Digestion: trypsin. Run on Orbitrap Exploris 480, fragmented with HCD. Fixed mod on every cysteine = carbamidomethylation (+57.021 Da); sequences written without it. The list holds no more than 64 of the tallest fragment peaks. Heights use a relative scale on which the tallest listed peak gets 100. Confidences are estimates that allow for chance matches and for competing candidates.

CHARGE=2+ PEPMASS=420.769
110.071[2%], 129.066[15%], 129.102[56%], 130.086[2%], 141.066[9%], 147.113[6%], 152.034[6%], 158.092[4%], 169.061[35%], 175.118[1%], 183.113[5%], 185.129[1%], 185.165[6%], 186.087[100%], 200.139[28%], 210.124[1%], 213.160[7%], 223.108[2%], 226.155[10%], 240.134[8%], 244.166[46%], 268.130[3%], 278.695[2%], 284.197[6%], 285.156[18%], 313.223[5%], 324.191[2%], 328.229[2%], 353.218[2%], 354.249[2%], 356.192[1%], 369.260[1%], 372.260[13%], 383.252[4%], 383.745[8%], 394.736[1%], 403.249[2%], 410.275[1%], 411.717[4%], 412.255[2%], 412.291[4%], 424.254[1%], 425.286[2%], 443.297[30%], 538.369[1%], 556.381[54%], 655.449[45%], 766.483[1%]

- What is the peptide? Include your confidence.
  1. GQVLAKPK (very strong)

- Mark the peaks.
  129.10: y1-H2O; 130.09: y1-NH3; 147.11: y1; 158.09: a2; 169.06: b2-NH3; 185.13: int. LA; 185.17: int. VL-CO; 186.09: b2; 200.14: int. AK; 213.16: int. VL; 226.16: y2-H2O; 244.17: y2; 268.13: b3-NH3; 278.70: y5(2+); 284.20: int. VLA; 285.16: b3; 313.22: int. LAK; 328.23: y6(2+); 354.25: y3-H2O; 372.26: y3; 383.75: y7-NH3(2+); 410.28: int. LAKP; 412.26: prec-NH3(2+); 412.29: int. VLAK; 425.29: y4-H2O; 443.30: y4; 556.38: y5; 655.45: y6; 766.48: y7-NH3

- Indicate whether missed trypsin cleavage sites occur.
  Missed cleavages: none.

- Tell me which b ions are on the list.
  b2 and b3.